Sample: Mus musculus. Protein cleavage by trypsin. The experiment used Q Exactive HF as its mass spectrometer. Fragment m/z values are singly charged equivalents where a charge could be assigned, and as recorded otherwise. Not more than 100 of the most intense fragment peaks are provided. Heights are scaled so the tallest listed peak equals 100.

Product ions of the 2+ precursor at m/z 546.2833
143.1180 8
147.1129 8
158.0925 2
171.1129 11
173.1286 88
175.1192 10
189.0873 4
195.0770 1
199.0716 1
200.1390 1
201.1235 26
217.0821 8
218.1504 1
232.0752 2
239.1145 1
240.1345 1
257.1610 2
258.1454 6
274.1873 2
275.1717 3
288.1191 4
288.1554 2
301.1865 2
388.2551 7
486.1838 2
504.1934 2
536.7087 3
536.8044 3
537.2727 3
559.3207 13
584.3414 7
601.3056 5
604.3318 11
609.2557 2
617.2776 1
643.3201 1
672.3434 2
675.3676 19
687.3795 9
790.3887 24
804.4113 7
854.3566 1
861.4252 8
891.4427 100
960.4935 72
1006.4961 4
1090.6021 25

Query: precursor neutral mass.
The neutral mass is 1090.552 Da, from (m/z − 1.00728) × 2.

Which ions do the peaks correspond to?
147.1129 y1 +K; 275.1717 y2 +Q; 388.2551 y3 +L; 604.3318 y5 +SE; 675.3676 y6 +A; 804.4113 y7 +E; 891.4427 y8 +S; 201.1235 b2 +TV; 288.1554 b3 +S; 257.1610 y2-H2O; 258.1454 y2-NH3; 173.1286 a2; 537.2727 precursor-H2O++; 189.0873 int. SE-CO; 199.0716 int. SE-H2O; 217.0821 int. SE; 288.1191 int. SEA

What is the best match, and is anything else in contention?
1. TVSEASELQK, very strong, 99%

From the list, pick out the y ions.
y1, y2, y3, y5, y6, y7 and y8.

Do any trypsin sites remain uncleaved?
It has none.

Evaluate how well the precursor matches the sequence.
Compared with the calculated m/z (546.2826), the error amounts to +1.3 ppm.